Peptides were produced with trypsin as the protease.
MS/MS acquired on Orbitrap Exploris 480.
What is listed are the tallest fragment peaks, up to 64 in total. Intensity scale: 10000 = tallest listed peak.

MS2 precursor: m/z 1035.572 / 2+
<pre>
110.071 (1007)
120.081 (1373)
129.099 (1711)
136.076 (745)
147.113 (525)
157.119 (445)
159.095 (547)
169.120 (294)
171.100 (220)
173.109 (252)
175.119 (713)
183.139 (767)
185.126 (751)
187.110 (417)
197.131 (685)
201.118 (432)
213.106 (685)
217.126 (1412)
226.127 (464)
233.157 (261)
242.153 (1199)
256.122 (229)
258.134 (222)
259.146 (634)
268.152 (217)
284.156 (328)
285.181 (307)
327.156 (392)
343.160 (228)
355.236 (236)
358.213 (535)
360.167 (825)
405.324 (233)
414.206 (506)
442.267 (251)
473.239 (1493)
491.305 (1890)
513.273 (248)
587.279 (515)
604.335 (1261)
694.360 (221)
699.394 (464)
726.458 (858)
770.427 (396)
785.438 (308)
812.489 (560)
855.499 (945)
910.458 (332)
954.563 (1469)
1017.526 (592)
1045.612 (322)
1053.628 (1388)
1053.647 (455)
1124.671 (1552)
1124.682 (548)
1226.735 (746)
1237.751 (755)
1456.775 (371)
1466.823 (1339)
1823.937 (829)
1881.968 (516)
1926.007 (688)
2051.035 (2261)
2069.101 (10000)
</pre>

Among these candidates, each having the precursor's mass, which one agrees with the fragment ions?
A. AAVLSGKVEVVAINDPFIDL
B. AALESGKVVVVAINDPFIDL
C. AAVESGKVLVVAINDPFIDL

Result: A, AAVLSGKVEVVAINDPFIDL.

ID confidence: very high, 99%
Interpreted peaks: 1124.671 = b12; 473.239 = internal-DPFI; 954.563 = b10; 1053.628 = b11; 120.081 = immonium F; 1466.823 = b15; 604.335 = y5; 242.153 = b3; 855.499 = b9; 726.458 = b8; 1237.751 = b13; 1017.526 = y9; 358.213 = internal-PFI; 442.267 = b5; 355.236 = b4; 343.160 = internal-IND